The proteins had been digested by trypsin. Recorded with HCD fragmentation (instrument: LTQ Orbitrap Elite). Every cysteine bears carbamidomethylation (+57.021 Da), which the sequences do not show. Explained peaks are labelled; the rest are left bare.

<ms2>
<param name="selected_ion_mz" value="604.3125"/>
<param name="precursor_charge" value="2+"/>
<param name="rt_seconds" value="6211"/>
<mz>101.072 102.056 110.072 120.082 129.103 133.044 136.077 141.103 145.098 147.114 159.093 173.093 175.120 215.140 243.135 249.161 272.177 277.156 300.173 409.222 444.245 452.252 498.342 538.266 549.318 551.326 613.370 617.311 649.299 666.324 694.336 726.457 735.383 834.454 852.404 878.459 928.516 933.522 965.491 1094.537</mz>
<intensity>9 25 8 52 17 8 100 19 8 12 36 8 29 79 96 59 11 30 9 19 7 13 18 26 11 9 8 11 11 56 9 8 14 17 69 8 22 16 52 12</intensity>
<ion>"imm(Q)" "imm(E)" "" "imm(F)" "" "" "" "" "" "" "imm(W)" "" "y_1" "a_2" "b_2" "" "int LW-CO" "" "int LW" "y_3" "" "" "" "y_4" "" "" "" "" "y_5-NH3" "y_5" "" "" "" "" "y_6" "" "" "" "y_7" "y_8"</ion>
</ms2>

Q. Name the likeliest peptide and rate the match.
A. LELWQESFR - high